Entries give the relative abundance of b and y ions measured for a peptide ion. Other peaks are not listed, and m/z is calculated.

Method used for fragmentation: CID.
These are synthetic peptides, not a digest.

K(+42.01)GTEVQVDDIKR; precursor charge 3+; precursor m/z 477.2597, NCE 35
[152.111, 0.010][y2++] [175.119, 0.090][y1] [208.653, 0.160][y3++] [228.134, 0.390][b2] [266.166, 0.180][y4++] [279.150, 0.050][b5++] [303.214, 0.130][y2] [323.680, 0.180][y5++] [329.182, 0.100][b3] [343.179, 0.110][b6++]
[373.214, 0.290][y6++] [392.714, 0.020][b7++] [416.298, 0.140][y3] [437.243, 0.110][y7++] [450.227, 0.010][b8++] [458.225, 0.330][b4] [486.777, 0.280][y8++] [531.325, 0.280][y4] [551.299, 0.160][y9++] [557.293, 0.270][b5]
[601.822, 1.000][y10++] [628.330, 0.060][b11++] [630.333, 0.980][y11++] [646.352, 0.780][y5] [685.352, 0.310][b6] [745.420, 0.540][y6] [784.420, 0.030][b7] [873.479, 0.080][y7] [899.447, 0.040][b8] [972.547, 0.020][y8]
[1014.474, 0.030][b9]

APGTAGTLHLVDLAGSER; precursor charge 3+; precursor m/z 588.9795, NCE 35
[175.119, 0.012][y1] [304.162, 0.012][y2] [327.166, 0.049][b4] [391.194, 0.049][y3] [398.203, 0.049][b5] [403.711, 0.284][b9++] [448.215, 0.481][y4] [460.253, 0.445][b10++] [480.261, 0.025][y9++] [509.788, 0.272][b11++]
[519.252, 0.358][y5] [548.791, 0.111][y10++] [567.301, 0.445][b12++] [605.333, 0.049][y11++] [623.843, 0.210][b13++] [632.336, 0.222][y6] [655.857, 0.025][y12++] [659.362, 0.160][b14++] [669.357, 0.037][b8] [684.367, 0.420][y13++]
[719.886, 0.457][y14++] [747.363, 0.481][y7] [770.410, 0.111][y15++] [795.910, 0.025][b17++] [798.921, 1.000][y16++] [806.416, 0.111][b9] [846.432, 0.333][y8] [847.447, 0.247][y17++] [959.516, 0.136][y9]

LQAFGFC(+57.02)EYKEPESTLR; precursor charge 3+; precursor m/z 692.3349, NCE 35
[242.150, 0.050][b2] [313.187, 0.030][b3] [351.693, 0.010][y6++] [460.255, 0.010][b4] [561.793, 0.020][y9++] [702.378, 0.030][y6] [706.330, 0.010][y11++] [779.864, 0.020][y12++] [808.375, 0.130][y13++] [831.421, 0.010][y7]
[881.909, 0.220][y14++] [917.427, 1.000][y15++] [981.457, 0.030][y16++]